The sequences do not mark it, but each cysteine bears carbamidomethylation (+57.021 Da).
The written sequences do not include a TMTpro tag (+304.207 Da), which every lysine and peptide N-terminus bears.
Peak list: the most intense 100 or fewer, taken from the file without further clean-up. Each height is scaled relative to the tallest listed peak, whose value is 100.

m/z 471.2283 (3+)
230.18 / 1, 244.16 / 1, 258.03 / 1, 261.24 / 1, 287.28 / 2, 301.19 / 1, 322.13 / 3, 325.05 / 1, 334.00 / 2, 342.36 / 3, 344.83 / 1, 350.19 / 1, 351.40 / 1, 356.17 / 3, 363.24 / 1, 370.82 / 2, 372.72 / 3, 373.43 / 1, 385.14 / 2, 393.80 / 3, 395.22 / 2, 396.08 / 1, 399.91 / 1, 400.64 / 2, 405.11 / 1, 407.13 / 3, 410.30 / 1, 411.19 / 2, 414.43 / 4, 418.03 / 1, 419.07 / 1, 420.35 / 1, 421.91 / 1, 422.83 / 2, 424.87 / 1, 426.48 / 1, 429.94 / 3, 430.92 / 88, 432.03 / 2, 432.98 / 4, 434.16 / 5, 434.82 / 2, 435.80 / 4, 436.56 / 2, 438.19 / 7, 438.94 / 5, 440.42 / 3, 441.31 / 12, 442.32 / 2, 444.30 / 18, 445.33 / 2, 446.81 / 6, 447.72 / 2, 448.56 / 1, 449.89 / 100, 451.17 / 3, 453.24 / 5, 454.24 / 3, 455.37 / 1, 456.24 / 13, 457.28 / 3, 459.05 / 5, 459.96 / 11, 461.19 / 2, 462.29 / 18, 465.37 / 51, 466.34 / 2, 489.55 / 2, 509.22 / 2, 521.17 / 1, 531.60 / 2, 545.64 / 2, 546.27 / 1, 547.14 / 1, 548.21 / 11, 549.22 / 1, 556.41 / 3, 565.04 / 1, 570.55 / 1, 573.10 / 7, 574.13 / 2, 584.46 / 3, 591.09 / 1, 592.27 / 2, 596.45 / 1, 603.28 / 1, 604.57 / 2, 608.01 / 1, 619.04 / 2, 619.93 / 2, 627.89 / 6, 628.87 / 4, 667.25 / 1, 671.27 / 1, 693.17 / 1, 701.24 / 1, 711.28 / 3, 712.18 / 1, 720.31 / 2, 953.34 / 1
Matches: {"ENYQNHM[Oxidation]R": "confident"}
Mods: oxidation on M7 | Elemental formula: C52[13C]7H91N17[15N]2O19S | Monoisotopic mass: 1410.6635 Da | Precursor error: -0.3 ppm | Matched intensity: 17% | Backbone bonds with an ion: 6 of 7 | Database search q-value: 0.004 | Protein match: Nebulin-related-anchoring protein (NRAP, Q86VF7) | Taxon: Homo sapiens | Neutral mass: 1410.663 Da | Stretches of unproven order: M7-R8
Annotated peaks: 322.13 y2, 434.16 b1, 459.05 y3, 465.37 precursor-18^3+, 548.21 b2, 549.22 b2 M+1, 573.10 y4, 574.13 y4 M+1, 711.28 b3, 712.18 b3 M+1

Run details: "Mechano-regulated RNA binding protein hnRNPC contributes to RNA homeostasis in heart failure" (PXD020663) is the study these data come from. The biological source of the sample is Homo sapiens. The digest was prepared with trypsin. Instrument: Orbitrap Fusion Lumos; fragmentation: CID. MS2 resolution: low (0.5 m/z tolerance).